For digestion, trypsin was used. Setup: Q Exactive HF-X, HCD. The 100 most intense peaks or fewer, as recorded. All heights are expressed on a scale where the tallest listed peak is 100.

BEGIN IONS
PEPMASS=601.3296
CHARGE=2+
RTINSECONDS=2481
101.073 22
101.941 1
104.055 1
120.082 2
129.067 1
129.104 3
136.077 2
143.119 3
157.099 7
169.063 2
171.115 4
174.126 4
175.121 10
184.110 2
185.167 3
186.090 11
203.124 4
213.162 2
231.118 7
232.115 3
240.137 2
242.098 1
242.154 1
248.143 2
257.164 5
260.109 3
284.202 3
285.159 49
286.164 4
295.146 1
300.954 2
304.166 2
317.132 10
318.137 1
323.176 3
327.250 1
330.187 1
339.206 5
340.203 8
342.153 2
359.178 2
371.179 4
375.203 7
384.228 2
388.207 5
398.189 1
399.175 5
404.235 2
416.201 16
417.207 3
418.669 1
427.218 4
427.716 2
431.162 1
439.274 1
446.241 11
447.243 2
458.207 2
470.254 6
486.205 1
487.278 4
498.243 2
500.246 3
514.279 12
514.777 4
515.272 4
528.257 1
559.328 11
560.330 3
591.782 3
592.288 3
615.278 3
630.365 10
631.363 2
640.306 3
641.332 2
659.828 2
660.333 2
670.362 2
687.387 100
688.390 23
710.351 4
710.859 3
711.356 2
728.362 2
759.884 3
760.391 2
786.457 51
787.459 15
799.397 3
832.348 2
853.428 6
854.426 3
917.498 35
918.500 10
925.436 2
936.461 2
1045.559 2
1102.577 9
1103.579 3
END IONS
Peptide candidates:
1. VGQMVGALAAER	99%
Mods: none | Molecular formula: C50H88N16O16S | Calculated monoisotopic mass: 1200.6285 Da | Share of listed intensity explained: 78% | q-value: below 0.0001
Ion assignments: 687.387 y(7), 786.457 y(8), 285.159 b(3), 917.498 y(9), 688.390 y(7) 13C, 101.073 imm(Q), 416.201 b(4), 787.459 y(8) 13C, 514.279 y(10)-H2O 2+, 559.328 y(5), 446.241 y(4), 186.090 internal-GQ, 317.132 internal-GQM, 630.365 y(6), 918.500 y(9) 13C, 175.121 y(1), 1102.577 y(11), 157.099 b(2), 375.203 y(3), 231.118 internal-MV, 399.175 b(4)-NH3, 388.207 a(4), 257.164 a(3), 286.164 b(3) 13C, 487.278 a(5), 514.777 y(10)-H2O 2+ 13C, 203.124 internal-MV-CO, 515.272 b(5), 260.109 internal-QM, 1103.579 y(11) 13C, 560.330 y(5) 13C, 417.207 b(4) 13C, 129.104 a(2), 232.115 internal-QM-CO, 498.243 b(5)-NH3, 359.178 internal-QMV, 304.166 y(2), 1045.559 y(10), 631.363 y(6) 13C, 670.362 y(7)-NH3, 447.243 y(4) 13C, 104.055 imm(M), 398.189 b(4)-H2O, 242.154 internal-GAL, 129.067 internal-GA, 318.137 internal-GQM 13C